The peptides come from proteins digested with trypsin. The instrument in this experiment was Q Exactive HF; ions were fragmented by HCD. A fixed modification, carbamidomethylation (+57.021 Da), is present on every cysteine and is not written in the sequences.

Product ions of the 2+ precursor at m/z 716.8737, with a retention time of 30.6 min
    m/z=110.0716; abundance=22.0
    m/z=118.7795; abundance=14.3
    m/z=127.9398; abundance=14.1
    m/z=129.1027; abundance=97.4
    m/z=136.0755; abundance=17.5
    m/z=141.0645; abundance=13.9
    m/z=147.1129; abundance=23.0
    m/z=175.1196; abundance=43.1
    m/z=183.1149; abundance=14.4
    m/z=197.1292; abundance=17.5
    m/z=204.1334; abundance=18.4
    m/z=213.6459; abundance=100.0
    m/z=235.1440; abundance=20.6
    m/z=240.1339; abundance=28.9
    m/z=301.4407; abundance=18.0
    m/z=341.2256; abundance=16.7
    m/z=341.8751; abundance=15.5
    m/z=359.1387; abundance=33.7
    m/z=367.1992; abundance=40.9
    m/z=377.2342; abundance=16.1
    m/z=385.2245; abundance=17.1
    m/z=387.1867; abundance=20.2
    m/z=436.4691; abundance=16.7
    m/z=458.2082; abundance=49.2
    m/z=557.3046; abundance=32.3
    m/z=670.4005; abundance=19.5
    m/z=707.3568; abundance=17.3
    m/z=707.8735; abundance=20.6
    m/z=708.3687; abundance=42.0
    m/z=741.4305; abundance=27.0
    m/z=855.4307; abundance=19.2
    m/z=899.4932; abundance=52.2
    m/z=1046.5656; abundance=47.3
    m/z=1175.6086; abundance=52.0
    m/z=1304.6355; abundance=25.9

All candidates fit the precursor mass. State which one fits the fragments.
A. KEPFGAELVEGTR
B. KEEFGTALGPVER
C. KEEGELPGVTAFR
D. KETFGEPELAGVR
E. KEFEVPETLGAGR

Candidate B.

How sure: firm
Explained peaks:
* 175.12 = y1
* 197.13 = internal PV
* 240.13 = b2-18
* 385.22 = y3-18
* 387.19 = b3
* 557.30 = y5
* 670.40 = y6
* 707.87 = precursor-18^2
* 708.37 = precursor-17^2
* 741.43 = y7
* 899.49 = y9
* 1046.57 = y10
* 1175.61 = y11
* 1304.64 = y12